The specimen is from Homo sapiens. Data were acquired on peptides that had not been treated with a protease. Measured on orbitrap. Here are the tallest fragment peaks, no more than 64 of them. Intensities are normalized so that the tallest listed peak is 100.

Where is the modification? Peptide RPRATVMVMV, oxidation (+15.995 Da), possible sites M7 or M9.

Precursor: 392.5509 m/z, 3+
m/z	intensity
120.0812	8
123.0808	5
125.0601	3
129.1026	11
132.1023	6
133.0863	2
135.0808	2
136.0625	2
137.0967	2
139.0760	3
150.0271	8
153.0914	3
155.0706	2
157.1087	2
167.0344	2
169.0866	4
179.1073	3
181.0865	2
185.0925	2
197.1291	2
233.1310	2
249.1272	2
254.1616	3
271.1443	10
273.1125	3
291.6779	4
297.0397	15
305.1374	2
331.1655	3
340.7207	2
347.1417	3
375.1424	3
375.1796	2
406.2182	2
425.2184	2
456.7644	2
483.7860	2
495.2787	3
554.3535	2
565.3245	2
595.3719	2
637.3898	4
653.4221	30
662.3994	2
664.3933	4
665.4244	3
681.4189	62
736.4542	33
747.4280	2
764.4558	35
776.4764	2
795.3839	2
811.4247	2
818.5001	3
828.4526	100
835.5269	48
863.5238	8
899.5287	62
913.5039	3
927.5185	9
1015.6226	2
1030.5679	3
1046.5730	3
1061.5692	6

y2 at 249.1272, b7 at 828.4526 and b8 at 927.5185 will fit M7 but will not fit M9. It is on M7, making the peptide RPRATVM(ox)VMV.

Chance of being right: 0.98
Fragment annotation: 249.13 y2; 254.16 b2; 291.68 b5(2+); 681.42 b6; 828.45 b7; 927.52 b8; 565.32 b5-NH3; 664.39 b6-NH3; 764.46 b7-CH4SO; 811.42 b7-NH3; 406.22 b7-NH3(2+); 863.52 b8-CH4SO; 653.42 a6; 899.53 a8